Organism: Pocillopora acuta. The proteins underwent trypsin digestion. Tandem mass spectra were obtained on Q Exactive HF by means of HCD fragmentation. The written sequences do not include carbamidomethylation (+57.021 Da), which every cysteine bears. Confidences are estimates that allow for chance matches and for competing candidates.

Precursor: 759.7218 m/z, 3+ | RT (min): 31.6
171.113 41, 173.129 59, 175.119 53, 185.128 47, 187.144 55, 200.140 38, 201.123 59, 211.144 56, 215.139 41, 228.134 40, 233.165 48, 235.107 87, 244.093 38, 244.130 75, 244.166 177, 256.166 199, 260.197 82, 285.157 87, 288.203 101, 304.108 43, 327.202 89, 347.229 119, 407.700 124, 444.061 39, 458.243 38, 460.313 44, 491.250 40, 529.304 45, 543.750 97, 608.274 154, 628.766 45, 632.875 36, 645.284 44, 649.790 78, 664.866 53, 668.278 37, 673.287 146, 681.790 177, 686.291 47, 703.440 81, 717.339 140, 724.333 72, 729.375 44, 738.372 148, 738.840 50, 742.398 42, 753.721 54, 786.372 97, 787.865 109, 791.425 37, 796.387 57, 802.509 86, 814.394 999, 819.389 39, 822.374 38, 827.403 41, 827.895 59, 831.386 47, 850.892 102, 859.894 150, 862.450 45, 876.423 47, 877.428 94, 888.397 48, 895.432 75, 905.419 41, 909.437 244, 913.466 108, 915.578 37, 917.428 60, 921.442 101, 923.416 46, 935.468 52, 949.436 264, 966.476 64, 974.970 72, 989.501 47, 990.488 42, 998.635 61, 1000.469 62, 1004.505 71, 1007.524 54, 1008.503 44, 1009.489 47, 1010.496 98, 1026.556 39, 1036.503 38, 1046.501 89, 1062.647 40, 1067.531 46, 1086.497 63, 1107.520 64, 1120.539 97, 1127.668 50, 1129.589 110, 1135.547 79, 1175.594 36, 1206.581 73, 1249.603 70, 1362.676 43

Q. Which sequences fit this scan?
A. TREGNDLYHEM(ox)IVSGVISLK
Conf.: 0.99

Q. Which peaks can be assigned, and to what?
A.
* 244.130 = internal-VSG
* 260.197 = y_2
* 347.229 = y_3
* 460.313 = y_4
* 543.750 = b_9^2
* 608.274 = b_10^2
* 664.866 = y_12^2
* 673.287 = b_6
* 681.790 = b_11^2
* 703.440 = y_7
* 753.721 = precursor-H2O^3
* 786.372 = b_7
* 787.865 = b_13^2
* 802.509 = y_8
* 822.374 = b_14-H2O^2
* 831.386 = b_14^2
* 850.892 = b_15-H2O^2
* 859.894 = b_15^2
* 909.437 = b_16^2
* 915.578 = y_9
* 921.442 = a_8
* 949.436 = b_8
* 1000.469 = b_18-H2O^2
* 1009.489 = b_18^2
* 1010.496 = y_18^2
* 1086.497 = b_9
* 1127.668 = y_11-CH4SO
Further peaks fit a co-eluting peptide: AALAMFQGSEDKIVPPEQSEK/3 at m/z 759.05, with b_3 256.166, b_4 327.202, b_5 458.243, y_6 717.339, y_7 814.394, b_9 877.428, y_8 913.466, b_13 1362.676